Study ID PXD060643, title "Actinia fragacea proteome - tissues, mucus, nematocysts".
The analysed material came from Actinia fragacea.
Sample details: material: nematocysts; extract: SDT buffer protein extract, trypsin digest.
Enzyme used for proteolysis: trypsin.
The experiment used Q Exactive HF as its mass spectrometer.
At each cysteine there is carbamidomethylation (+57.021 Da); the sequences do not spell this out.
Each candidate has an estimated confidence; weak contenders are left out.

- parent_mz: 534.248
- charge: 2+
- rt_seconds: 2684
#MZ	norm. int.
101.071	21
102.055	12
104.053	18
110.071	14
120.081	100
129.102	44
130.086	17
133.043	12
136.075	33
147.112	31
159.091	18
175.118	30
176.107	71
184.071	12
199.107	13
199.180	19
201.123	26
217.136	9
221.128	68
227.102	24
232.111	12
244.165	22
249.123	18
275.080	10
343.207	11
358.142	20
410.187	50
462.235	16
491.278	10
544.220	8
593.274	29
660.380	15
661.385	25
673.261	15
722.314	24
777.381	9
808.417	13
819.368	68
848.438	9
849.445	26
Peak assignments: 120.081 is imm F; 221.128 is a2; 819.368 is y6; 410.187 is y6²⁺; 129.102 is y1-H2O; 147.112 is y1; 593.274 is y4; 722.314 is y5; 227.102 is PE internal; 358.142 is PEM internal; 104.053 is imm M; 159.091 is imm W; 249.123 is b2; 130.086 is y1-NH3; 462.235 is y3; 673.261 is PEMWE internal; 199.107 is TP internal; 102.055 is imm E; 544.220 is PEMW internal
Proposed sequence: FTPEMWEK (confident)
PTMs: none
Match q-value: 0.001